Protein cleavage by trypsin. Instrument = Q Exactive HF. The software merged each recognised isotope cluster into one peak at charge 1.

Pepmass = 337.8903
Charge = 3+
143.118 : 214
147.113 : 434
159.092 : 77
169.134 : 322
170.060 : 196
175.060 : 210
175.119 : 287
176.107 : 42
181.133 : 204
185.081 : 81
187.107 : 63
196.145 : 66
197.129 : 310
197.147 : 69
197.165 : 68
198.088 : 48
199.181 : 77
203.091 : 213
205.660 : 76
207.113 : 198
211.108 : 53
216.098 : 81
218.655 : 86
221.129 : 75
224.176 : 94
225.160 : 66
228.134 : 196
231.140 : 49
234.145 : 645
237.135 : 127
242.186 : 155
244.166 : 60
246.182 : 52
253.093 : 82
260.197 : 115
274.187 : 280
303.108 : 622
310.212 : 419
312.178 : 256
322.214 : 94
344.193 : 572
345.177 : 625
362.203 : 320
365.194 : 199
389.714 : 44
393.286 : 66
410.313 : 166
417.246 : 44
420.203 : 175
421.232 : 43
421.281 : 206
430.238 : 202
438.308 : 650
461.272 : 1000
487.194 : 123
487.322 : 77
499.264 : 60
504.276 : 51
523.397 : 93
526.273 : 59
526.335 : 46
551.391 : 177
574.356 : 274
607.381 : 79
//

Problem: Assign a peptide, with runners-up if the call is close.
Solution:
1. KIPVLVQSK (prob. 99%)

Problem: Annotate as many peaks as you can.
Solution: y4 (461.272), b4 (438.308), y2 (234.145), y3-NH3 (345.177), y3-H2O (344.193), y1 (147.113), int. IPV (310.212), int. PV-CO (169.134), y3 (362.203), int. PV (197.129), y5 (574.356), b4-NH3 (421.281), int. VQ (228.134), b5 (551.391), a4 (410.313), b2 (242.186), b3-NH3 (322.214), b2-H2O (224.176), a5 (523.397), int. QS (216.098), b2-NH3 (225.160), y4²⁺ (231.140), int. QS-H2O (198.088)

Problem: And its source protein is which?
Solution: GTP-binding protein 1 (Gtpbp1, O08582), residues 336 to 344.

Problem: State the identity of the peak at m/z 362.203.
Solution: The identity of the m/z 362.203 peak is y3: the last 3 residues (QSK), charge 1+.